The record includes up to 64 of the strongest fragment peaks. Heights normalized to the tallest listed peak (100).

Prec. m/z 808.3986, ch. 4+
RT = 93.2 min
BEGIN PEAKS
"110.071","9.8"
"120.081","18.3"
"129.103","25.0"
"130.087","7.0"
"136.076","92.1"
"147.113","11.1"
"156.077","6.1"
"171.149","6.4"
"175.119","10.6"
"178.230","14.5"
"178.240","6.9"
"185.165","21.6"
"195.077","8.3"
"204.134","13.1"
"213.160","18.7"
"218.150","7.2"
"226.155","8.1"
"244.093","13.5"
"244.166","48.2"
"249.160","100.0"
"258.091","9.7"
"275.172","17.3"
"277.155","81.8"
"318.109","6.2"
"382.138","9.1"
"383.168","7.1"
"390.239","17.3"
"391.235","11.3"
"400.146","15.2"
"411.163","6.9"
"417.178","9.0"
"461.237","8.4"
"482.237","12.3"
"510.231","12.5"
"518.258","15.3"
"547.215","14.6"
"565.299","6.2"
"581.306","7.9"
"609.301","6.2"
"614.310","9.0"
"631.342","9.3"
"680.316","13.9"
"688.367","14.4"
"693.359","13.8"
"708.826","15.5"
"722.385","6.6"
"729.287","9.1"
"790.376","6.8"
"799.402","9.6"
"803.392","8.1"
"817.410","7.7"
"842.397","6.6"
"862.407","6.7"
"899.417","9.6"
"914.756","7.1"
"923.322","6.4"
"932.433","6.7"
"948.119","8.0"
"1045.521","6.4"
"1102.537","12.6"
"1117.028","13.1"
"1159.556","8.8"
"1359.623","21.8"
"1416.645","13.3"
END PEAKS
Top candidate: YLIVVTDGHPLEGYKEPC(+57.02)GGLEDAVNE(+57.02)AK, probability 0.50; else YLIVVTDGHPLEGYKEPC(+57.02)GGLED(+57.02)AVNEAK, probability 0.20
The site of the modification is ambiguous.
Observed mass: 3229.565 Da
Ion assignments under the best match:
BEGIN PEAKS
"110.071","9.8" <Imm-H>
"120.081","18.3" <none>
"129.103","25.0" <y1-H2O>
"130.087","7.0" <y1-NH3>
"136.076","92.1" <Imm-Y>
"147.113","11.1" <y1>
"156.077","6.1" <none>
"171.149","6.4" <none>
"175.119","10.6" <none>
"178.230","14.5" <none>
"178.240","6.9" <none>
"185.165","21.6" <int(IV-CO)>
"195.077","8.3" <none>
"204.134","13.1" <none>
"213.160","18.7" <int(IV)>
"218.150","7.2" <y2>
"226.155","8.1" <none>
"244.093","13.5" <none>
"244.166","48.2" <none>
"249.160","100.0" <a2>
"258.091","9.7" <int(PC(+57.02))>
"275.172","17.3" <none>
"277.155","81.8" <b2>
"318.109","6.2" <none>
"382.138","9.1" <none>
"383.168","7.1" <none>
"390.239","17.3" <b3>
"391.235","11.3" <none>
"400.146","15.2" <none>
"411.163","6.9" <int(TDGH)>
"417.178","9.0" <none>
"461.237","8.4" <none>
"482.237","12.3" <none>
"510.231","12.5" <none>
"518.258","15.3" <y4>
"547.215","14.6" <none>
"565.299","6.2" <none>
"581.306","7.9" <none>
"609.301","6.2" <none>
"614.310","9.0" <none>
"631.342","9.3" <none>
"680.316","13.9" <none>
"688.367","14.4" <y6>
"693.359","13.8" <none>
"708.826","15.5" <y13 2+>
"722.385","6.6" <none>
"729.287","9.1" <none>
"790.376","6.8" <none>
"799.402","9.6" <none>
"803.392","8.1" <y7>
"817.410","7.7" <none>
"842.397","6.6" <none>
"862.407","6.7" <none>
"899.417","9.6" <none>
"914.756","7.1" <y25 3+>
"923.322","6.4" <none>
"932.433","6.7" <y8>
"948.119","8.0" <none>
"1045.521","6.4" <y9>
"1102.537","12.6" <y10>
"1117.028","13.1" <y20 2+>
"1159.556","8.8" <y11>
"1359.623","21.8" <none>
"1416.645","13.3" <y13>
END PEAKS

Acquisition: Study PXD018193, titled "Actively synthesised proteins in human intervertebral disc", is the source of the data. Material from Homo sapiens was analysed. Conditions of this sample: material: nucleus pulposus; clinical group: adolescent idiopathic scoliosis (young, non-degenerated); treatment: ex vivo explant culture with heavy arginine and lysine in hypoxia (1% oxygen); time: 7 days; medium: arginine- and lysine-free alpha-MEM with 10% dialysed FBS, Arg6 and Lys4. Proteins were digested with trypsin. For these measurements the instrument was Orbitrap Fusion Lumos and fragmentation was done by HCD.